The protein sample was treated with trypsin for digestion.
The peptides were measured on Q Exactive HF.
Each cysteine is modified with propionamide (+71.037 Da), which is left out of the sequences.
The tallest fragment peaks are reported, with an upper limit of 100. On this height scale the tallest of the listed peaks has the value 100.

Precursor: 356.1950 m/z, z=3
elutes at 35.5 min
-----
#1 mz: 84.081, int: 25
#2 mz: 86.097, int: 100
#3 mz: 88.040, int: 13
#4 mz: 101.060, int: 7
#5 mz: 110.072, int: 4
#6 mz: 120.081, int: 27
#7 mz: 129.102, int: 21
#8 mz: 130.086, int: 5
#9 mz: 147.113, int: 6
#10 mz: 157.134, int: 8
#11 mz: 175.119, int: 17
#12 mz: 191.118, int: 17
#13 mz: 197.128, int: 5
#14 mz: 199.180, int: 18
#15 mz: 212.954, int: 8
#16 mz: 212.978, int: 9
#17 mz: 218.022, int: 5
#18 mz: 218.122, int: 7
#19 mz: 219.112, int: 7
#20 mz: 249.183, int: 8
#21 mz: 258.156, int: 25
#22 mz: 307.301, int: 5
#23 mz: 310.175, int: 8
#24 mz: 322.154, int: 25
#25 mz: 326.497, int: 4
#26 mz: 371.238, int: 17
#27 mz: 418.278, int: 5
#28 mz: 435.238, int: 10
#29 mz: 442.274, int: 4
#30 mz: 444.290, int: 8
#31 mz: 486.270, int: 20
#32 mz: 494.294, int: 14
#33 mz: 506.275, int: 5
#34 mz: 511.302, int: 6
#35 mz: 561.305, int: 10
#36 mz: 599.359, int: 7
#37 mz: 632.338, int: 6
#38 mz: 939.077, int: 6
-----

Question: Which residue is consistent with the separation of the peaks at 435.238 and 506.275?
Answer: Difference 71.037, in line with alanine (A) (residue mass 71.037).

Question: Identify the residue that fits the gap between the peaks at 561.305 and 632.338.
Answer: For a gap of 71.033, the match is alanine (A), with residue mass 71.037.

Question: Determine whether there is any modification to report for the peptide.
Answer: Yes, it carries oxidation on M8.

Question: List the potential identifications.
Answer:
1. KIGFDAIM(+15.99)R (prob. 0.99)

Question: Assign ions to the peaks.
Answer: 175.119 is y1, 322.154 is y2, 435.238 is y3, 218.122 is y3^2, 506.275 is y4, 561.305 is b5, 632.338 is b6, 258.156 is y2-CH4SO, 371.238 is y3-CH4SO, 442.274 is y4-CH4SO, 84.081 is immonium K-NH3, 86.097 is immonium L/I, 88.040 is immonium D, 120.081 is immonium F

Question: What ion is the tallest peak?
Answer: That's immonium L/I at m/z 86.097, in other words the immonium ion of leucine or isoleucine.

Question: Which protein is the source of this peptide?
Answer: SEC24 homolog D, COPII coat complex component (SEC24D, A0AAA9TZY5), residues 684 to 692.

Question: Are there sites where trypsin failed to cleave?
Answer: 1; cleavage was missed after K1.

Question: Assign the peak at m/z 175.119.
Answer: You are looking at y1 at m/z 175.119, which corresponds to the last residue (R), charge 1+.